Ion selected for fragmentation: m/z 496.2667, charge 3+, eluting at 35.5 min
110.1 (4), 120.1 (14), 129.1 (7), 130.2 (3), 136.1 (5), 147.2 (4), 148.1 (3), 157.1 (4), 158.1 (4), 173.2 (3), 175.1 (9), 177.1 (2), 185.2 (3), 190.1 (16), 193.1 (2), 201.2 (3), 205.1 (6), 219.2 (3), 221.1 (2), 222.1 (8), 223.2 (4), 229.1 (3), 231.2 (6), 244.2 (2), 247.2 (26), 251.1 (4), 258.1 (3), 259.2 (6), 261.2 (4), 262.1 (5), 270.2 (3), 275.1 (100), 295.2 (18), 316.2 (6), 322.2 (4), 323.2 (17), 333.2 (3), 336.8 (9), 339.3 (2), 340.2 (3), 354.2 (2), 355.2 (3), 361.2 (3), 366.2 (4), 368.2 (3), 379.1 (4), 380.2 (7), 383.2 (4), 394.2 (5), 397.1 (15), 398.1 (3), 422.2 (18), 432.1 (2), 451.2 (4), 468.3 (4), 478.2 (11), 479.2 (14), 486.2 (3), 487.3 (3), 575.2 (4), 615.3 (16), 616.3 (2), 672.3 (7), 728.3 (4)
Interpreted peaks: [(147.2, "y1"), (275.1, "y2"), (336.8, "y6^2+"), (486.2, "b4"), (575.2, "y5"), (615.3, "b5 or y11^2+"), (672.3, "y6"), (728.3, "b6")]
First choice: TRLDEISPGDKQK
ID confidence: 99%
Elemental formula: C62H107N19O23
Calculated monoisotopic mass: 1485.7787 Da
Intensity explained: 31%
Backbone bonds with an ion: 6 of 12
Neutral mass: 1485.778 Da

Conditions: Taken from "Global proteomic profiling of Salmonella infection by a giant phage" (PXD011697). The specimen is from Salmonella phage SPN3US. Sample conditions: material: cells; medium: M9CA medium with glucose. The protease here was trypsin. Data were collected on Orbitrap Fusion Lumos. Low-resolution MS/MS; allow 0.5 m/z on fragment masses.